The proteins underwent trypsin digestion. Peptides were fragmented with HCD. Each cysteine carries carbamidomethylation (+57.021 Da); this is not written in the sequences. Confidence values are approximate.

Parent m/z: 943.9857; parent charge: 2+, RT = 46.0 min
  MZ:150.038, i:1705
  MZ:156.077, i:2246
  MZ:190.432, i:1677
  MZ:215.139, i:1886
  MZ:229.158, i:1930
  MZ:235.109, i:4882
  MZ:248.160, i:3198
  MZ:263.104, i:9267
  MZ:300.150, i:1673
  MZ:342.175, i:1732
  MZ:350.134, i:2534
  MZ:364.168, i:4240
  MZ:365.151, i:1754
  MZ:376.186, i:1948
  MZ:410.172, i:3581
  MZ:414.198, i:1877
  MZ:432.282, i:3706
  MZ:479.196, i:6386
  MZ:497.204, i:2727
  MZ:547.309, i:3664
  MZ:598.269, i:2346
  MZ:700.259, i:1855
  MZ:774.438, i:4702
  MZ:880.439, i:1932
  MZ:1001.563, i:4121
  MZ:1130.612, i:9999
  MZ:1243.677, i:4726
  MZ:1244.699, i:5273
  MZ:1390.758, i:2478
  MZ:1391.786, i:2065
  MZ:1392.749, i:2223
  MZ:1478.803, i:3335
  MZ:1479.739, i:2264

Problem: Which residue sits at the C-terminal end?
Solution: Lysine (K)

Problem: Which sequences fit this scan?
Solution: FDFSFIENINIDAITK
Confidence: 99%
Other candidates: none

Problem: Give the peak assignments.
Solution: 215.139 int. IT | 235.109 a2 | 248.160 y2 | 263.104 b2 | 350.134 int. DFS | 410.172 b3 | 414.198 int. NIDA | 432.282 y4 | 479.196 b4-18 | 497.204 b4 | 547.309 y5 | 774.438 y7 | 1001.563 y9 | 1130.612 y10 | 1390.758 y12

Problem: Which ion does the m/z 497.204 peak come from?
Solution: m/z 497.204: b4, the first 4 residues (FDFS), charge 1+.

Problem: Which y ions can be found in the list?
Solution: y2, y4, y5, y7, y9, y10 and y12.

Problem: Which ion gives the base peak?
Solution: The peak at m/z 1130.612 belongs to y10, i.e. the last 10 residues (ENINIDAITK), charge 1+.

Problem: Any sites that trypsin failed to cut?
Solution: Missed cleavages: none.